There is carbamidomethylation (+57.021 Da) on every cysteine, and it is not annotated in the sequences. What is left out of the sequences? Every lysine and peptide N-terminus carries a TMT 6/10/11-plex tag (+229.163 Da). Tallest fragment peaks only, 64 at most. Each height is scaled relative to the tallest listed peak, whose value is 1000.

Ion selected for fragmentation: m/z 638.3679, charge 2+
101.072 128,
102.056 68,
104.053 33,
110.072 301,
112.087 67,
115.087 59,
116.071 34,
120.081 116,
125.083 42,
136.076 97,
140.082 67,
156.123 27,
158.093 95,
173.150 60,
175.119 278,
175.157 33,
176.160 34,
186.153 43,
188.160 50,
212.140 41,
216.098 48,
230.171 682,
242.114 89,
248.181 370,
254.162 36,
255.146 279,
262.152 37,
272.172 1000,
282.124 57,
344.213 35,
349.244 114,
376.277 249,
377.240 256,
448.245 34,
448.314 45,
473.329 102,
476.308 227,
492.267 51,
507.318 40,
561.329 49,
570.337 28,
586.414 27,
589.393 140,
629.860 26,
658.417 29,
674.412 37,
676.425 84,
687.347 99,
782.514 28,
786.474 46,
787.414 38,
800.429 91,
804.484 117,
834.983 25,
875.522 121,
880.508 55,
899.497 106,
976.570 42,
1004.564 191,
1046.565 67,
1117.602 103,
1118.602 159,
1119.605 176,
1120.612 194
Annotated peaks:
- 175.119: y1 +R
- 272.172: y2 +P
- 687.347: y6
- 800.429: y7 +I
- 899.497: y8 +V
- 377.240: b1 +F
- 476.308: b2 +V
- 589.393: b3 +I
- 676.425: b4 +S
- 804.484: b5 +Q
- 875.522: b6 +A
- 1004.564: b7 +E
- 158.093: y1-NH3
- 254.162: y2-H2O
- 255.146: y2-NH3
- 658.417: b4-H2O
- 786.474: b5-H2O
- 349.244: a1
- 448.314: a2
- 976.570: a7
- 629.860: parent-NH3²⁺
- 216.098: internal SQ
- 101.072: Q immonium
- 102.056: E immonium
- 112.087: R-NH3 immonium
- 120.081: F immonium
- 230.171: cleaved tag
Peptide call: FVISQAEPR
Est. probability: 99%
Elemental formula: C55[13C]4H95N14[15N]O16
Theoretical neutral mass: 1274.7186 Da
Share of listed intensity explained: 60%
Bond coverage: 8 of 8
Order not shown by the fragments: none

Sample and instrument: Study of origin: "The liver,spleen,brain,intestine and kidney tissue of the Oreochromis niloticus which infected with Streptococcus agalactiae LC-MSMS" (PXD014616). Sample species: Oreochromis niloticus niloticus. The protein sample was treated with trypsin for digestion. Run on Q Exactive, fragmented with HCD.